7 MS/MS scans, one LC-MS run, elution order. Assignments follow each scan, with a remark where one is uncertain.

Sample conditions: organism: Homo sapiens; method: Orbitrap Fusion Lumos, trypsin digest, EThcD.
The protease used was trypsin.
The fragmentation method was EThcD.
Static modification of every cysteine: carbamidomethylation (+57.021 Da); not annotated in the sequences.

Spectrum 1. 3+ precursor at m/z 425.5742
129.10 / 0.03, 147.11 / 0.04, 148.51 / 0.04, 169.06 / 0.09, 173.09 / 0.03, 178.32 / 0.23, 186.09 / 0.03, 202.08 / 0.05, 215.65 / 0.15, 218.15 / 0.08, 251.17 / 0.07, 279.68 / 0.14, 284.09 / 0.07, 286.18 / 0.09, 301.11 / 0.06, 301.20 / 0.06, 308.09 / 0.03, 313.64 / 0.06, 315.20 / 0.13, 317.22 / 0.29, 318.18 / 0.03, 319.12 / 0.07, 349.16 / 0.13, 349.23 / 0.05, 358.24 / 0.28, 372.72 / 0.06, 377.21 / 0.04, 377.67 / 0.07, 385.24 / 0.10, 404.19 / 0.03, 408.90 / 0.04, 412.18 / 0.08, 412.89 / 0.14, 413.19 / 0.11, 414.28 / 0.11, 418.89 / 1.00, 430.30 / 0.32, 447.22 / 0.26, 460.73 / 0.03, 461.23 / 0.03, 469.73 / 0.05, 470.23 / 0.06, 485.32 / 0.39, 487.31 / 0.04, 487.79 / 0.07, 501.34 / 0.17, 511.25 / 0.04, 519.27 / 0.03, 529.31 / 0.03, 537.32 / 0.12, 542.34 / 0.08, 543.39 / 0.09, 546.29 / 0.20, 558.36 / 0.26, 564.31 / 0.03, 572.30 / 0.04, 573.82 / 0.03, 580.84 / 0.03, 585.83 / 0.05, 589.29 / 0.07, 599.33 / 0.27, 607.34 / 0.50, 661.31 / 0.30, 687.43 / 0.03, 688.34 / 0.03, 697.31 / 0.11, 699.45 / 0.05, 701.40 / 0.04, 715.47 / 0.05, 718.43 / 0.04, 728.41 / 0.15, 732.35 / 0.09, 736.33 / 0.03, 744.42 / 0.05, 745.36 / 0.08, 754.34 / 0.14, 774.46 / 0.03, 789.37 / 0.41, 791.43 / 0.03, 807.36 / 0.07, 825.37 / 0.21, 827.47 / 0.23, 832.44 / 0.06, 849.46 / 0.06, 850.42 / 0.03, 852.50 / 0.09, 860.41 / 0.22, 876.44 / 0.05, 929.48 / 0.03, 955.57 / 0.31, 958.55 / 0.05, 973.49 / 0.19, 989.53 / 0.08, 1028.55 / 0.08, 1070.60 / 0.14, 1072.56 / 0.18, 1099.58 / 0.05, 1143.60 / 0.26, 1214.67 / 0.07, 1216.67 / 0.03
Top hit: NSVSPSISSLRK
Confidence in the match: high
Molecular formula: C53H95N17O19; Intensity explained: 10%; Order not shown by the fragments: S4-P5, I7-S8
Ion assignments: 147.11 is y1+ | 487.79 is y9++ | 537.32 is y10++ | 580.84 is y11++ | 487.31 is z4+ | 687.43 is z6+ | 774.46 is z7+ | 958.55 is z9+ | 529.31 is z10++ | 202.08 is b2+ | 318.18 is c3+ | 589.29 is c6+ | 876.44 is c9+ | 989.53 is c10+ | 129.10 is y1-H2O+ | 485.32 is y4-H2O+
Probable second peptide in the scan: EGDKVDAGAIVAK (3+, m/z 424.90): 218.15 is y2+ | 317.22 is y3+ | 430.30 is y4+ | 501.34 is y5+ | 558.36 is y6+ | 744.42 is y8+

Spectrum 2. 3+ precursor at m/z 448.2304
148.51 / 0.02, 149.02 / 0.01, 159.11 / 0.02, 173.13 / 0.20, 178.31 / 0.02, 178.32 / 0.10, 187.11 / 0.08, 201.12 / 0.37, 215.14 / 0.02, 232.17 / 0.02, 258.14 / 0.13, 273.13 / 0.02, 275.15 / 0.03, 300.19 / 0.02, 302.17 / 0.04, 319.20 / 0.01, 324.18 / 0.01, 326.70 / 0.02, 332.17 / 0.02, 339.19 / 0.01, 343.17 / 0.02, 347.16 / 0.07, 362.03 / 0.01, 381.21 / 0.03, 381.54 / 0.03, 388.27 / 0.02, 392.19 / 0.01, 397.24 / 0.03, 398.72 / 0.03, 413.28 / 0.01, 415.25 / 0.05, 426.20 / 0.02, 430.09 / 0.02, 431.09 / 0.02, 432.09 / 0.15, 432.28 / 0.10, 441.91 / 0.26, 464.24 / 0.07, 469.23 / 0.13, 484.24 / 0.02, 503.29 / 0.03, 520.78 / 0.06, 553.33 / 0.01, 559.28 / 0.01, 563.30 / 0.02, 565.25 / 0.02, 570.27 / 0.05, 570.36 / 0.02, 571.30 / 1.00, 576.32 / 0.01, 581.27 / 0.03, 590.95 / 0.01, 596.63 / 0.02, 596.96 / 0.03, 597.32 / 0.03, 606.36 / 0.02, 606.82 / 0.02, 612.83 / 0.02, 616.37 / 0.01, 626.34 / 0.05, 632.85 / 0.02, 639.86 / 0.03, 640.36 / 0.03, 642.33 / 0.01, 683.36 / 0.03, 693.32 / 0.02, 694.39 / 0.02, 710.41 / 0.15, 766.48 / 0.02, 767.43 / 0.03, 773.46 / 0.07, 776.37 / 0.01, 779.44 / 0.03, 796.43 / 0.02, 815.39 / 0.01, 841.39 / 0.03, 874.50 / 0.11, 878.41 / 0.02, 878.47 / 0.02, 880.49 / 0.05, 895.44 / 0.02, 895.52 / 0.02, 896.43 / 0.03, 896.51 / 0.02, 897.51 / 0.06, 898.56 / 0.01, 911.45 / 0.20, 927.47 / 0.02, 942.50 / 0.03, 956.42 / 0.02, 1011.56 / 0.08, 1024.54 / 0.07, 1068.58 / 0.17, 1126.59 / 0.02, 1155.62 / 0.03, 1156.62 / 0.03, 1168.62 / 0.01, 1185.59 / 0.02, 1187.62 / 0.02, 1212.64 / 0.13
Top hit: TIRDLYYENR
Confidence in the match: high
Molecular formula: C59H91N17O19; Intensity explained: 5%; Order not shown by the fragments: T1-I2, E8-N9
Ion assignments: 581.27 is y4+ | 565.25 is z4+ | 841.39 is z6+ | 956.42 is z7+ | 215.14 is b2+ | 232.17 is c2+ | 388.27 is c3+ | 503.29 is c4+ | 616.37 is c5+ | 779.44 is c6+ | 942.50 is c7+ | 1185.59 is c9+

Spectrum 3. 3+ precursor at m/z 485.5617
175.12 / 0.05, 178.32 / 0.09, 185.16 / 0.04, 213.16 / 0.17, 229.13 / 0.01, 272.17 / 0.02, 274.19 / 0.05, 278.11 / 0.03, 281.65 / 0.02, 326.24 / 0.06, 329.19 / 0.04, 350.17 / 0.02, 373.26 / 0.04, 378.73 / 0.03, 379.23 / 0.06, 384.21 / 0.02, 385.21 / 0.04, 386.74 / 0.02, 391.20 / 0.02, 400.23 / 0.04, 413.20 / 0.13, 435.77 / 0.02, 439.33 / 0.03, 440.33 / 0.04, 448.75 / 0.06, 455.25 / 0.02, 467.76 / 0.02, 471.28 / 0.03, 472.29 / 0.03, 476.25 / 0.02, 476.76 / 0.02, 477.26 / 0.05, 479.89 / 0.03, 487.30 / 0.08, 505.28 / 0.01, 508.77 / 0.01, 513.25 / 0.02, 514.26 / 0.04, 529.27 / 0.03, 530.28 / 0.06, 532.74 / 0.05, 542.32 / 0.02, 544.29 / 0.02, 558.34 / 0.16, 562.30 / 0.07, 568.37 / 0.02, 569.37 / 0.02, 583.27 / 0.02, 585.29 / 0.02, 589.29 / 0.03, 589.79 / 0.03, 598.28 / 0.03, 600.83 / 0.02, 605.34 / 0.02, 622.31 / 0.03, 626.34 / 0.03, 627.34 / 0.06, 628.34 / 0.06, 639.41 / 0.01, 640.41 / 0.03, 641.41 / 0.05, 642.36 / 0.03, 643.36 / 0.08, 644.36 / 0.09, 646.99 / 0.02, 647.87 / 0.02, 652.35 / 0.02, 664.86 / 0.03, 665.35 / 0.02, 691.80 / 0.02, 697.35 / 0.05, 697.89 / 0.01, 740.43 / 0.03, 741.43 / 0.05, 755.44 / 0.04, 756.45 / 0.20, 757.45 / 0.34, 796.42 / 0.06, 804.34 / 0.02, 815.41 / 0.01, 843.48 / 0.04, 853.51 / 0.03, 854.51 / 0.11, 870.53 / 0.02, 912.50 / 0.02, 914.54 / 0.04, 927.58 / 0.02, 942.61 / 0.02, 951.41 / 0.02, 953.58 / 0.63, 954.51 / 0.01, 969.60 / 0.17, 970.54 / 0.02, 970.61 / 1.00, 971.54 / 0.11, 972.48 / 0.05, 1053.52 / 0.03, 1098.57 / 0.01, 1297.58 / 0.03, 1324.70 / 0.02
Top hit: YNLPFYTHDER
Confidence in the match: low
Could also be: YNIPFYTHDER (low)
Ion assignments for the first candidate: 175.12 is y1+ | 532.74 is y8++ | 589.29 is y9++ | 804.34 is z6+ | 951.41 is z7+ | 278.11 is b2+ | 391.20 is b3+ | 505.28 is c4+ | 652.35 is c5+ | 815.41 is c6+ | 1053.52 is c8+ | 1297.58 is c10+ | 479.89 is precursor-NH3+++ | 589.79 is y9++ M+1

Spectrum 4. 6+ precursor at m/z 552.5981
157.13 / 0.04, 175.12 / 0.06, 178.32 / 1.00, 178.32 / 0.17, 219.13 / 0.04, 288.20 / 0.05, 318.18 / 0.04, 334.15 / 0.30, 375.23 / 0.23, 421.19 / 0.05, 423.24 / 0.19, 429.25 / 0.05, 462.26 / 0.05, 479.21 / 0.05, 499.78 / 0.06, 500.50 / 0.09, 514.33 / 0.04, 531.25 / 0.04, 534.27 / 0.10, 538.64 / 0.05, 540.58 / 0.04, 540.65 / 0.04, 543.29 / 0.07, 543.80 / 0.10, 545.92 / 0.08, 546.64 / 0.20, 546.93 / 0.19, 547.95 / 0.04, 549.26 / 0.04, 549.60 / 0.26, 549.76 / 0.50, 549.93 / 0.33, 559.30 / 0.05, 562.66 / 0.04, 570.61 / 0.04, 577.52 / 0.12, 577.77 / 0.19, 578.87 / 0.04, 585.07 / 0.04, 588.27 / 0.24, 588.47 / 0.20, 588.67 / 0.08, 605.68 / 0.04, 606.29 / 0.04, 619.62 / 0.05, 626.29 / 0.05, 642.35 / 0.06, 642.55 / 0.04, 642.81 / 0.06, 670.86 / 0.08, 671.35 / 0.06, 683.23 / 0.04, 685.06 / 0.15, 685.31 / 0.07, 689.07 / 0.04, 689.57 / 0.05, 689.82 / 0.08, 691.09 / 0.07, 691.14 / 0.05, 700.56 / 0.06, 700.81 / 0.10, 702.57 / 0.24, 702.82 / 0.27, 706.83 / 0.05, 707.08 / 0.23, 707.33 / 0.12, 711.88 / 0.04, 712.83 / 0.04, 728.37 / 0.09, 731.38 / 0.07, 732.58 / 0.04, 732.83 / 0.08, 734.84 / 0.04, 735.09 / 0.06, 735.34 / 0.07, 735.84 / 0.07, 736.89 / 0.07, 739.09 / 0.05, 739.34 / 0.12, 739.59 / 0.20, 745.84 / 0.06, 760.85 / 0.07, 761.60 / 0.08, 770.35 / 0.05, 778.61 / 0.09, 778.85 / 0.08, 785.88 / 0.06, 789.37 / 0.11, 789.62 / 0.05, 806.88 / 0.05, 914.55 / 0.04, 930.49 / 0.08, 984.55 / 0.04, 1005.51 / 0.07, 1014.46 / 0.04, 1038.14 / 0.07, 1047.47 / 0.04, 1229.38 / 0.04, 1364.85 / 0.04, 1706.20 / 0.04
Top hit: ALAIQHGHFYWNDHYPDSHLFADAESLR
Confidence in the match: high
Molecular formula: C152H208N42O43; Intensity explained: 21%; Order not shown by the fragments: A1-Q5, H6-H8, F9-W11, H14-H19, L20-D23, A24-E25
Ion assignments: 175.12 is y1+ | 288.20 is y2+ | 375.23 is y3+ | 559.30 is z5+ | 1005.51 is z9+ | 619.62 is z16+++ | 514.33 is c5+ | 423.24 is c8++ | 671.35 is c11++ | 728.37 is c12++ | 785.88 is c13++ | 157.13 is a2+ | 549.60 is precursor-H2O^6 | 549.76 is precursor-NH3^6 | 549.93 is precursor-NH3^6 M+1

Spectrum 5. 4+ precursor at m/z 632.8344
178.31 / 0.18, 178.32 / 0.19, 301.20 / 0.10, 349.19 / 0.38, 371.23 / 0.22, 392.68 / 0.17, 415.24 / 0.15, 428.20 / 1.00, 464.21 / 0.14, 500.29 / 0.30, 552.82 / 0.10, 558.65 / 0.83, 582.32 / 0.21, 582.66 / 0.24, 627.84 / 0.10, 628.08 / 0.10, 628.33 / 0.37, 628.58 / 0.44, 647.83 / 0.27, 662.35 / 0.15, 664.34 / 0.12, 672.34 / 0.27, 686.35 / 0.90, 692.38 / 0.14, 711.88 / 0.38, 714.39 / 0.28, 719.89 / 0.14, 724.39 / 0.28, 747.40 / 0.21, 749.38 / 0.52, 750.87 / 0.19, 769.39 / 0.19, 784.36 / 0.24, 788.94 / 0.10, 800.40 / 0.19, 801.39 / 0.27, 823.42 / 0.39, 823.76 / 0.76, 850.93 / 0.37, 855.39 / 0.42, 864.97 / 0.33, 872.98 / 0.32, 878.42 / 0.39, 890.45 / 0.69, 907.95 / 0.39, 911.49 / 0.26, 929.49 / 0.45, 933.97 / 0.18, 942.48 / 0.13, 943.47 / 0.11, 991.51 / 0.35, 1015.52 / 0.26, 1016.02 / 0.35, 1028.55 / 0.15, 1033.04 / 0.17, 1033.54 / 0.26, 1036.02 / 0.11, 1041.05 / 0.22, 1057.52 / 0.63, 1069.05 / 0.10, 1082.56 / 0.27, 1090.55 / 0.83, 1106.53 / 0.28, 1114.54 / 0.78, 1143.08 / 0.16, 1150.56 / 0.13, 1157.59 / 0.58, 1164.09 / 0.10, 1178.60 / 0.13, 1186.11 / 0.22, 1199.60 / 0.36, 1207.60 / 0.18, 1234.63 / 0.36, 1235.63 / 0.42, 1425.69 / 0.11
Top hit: RAGPTDGEAPIEVDGLILDPISHR
Confidence in the match: high
Molecular formula: C109H178N32O37; Intensity explained: 34%; Order not shown by the fragments: G3-T5, D6-G7, E12-D14, G15-L18, D19-H23
Ion assignments: 788.94 is y14++ | 558.65 is y15+++ | 872.98 is y16++ | 582.32 is y16+++ | 552.82 is z10++ | 864.97 is z16++ | 929.49 is z17++ | 1015.52 is z19++ | 1143.08 is z22++ | 1178.60 is z23++ | 784.36 is b8+ | 392.68 is b8++ | 855.39 is b9+ | 428.20 is b9++ | 500.29 is c5+ | 672.34 is c7+ | 801.39 is c8+ | 1082.56 is c11+ | 1425.69 is c14+ | 911.49 is c18++ | 1186.11 is c23++ | 628.33 is precursor-H2O++++ | 628.58 is precursor-NH3++++ | 582.66 is y16+++ M+1 | 1016.02 is z19++ M+1

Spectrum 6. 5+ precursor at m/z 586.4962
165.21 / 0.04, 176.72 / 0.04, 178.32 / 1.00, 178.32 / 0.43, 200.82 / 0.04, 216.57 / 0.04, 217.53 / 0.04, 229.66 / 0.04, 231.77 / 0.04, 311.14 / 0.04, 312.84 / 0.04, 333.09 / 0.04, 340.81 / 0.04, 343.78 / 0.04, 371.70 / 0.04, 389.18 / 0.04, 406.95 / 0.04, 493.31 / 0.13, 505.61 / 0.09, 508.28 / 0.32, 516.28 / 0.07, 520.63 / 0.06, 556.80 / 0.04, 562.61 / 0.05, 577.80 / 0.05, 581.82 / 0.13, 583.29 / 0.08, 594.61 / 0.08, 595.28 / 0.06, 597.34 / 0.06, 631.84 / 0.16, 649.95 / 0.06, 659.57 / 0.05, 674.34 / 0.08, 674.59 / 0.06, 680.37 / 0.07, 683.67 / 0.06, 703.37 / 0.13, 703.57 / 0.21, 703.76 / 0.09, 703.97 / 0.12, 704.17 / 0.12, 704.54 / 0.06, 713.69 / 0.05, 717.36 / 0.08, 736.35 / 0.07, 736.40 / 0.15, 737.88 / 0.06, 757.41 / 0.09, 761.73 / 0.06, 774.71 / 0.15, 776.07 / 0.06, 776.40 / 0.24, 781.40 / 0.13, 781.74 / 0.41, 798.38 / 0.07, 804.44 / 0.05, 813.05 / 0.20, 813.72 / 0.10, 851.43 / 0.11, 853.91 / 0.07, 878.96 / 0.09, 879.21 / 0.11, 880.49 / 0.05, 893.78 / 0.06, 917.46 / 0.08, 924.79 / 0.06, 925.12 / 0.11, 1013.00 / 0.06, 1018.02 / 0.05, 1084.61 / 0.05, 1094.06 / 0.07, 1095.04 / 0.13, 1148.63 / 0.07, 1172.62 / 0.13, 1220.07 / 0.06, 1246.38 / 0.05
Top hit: YALKDQDALLNPDHIADNYWFLHR
Confidence in the match: high
Molecular formula: C135H194N36O38; Intensity explained: 16%; Order not shown by the fragments: Y1-K4, A8-L10, H14-N18, W20-R24
Ion assignments: 371.70 is z5++ | 594.61 is z14+++ | 774.71 is z19+++ | 813.05 is z20+++ | 493.31 is c4+ | 736.40 is c6+ | 851.43 is c7+ | 1148.63 is c10+ | 631.84 is c11++ | 680.37 is c12++ | 737.88 is c13++ | 1013.00 is c18++

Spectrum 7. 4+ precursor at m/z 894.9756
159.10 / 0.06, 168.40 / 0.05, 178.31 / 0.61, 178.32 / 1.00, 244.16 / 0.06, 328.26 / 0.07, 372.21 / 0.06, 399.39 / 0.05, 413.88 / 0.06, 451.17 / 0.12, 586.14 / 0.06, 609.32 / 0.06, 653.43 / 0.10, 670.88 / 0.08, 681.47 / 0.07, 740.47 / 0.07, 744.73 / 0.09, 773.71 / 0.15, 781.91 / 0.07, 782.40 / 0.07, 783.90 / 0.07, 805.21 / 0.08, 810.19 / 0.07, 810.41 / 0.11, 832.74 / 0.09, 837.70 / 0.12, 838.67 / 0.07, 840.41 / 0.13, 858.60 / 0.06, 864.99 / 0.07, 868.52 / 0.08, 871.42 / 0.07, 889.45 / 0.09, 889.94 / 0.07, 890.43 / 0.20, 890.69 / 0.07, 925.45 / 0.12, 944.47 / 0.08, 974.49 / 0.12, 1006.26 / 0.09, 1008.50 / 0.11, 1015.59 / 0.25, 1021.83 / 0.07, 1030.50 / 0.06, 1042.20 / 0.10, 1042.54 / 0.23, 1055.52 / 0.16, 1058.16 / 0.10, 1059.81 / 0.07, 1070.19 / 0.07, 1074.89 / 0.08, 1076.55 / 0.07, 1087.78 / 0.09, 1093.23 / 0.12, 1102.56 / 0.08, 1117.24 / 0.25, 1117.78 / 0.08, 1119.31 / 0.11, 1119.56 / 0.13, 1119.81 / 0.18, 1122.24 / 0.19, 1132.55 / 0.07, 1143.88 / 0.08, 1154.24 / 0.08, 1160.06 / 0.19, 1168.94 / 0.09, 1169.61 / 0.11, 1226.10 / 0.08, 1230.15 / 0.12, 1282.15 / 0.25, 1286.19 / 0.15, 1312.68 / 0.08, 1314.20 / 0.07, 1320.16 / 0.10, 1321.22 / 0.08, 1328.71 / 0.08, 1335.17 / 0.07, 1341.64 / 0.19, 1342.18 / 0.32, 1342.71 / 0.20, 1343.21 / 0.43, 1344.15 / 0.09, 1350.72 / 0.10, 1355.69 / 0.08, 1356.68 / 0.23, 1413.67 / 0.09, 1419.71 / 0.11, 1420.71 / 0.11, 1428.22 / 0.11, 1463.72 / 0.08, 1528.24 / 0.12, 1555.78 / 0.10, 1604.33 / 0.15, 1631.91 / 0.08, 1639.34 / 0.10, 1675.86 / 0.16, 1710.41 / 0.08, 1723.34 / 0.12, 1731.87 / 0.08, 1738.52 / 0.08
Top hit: IVAAPALSQFKPVEYLPGEALQTEEQLHEAAAR
Confidence in the match: very high
Molecular formula: C161H254N42O50; Intensity explained: 20%; Order not shown by the fragments: I1-V2, A6-L7, P12-E14, P17-G18, A20-E24, E25-E29
Ion assignments: 783.90 is y14++ | 925.45 is y17++ | 1226.10 is y22++ | 1042.54 is y28+++ | 1074.89 is y29+++ | 1122.24 is y31+++ | 159.10 is z1+ | 372.21 is z4+ | 1008.50 is z9+ | 840.41 is z15++ | 1055.52 is z19++ | 1282.15 is z23++ | 1355.69 is z24++ | 1419.71 is z25++ | 653.43 is c7+ | 740.47 is c8+ | 868.52 is c9+ | 1015.59 is c10+ | 1631.91 is c15+ | 1093.23 is c30+++ | 1710.41 is c32++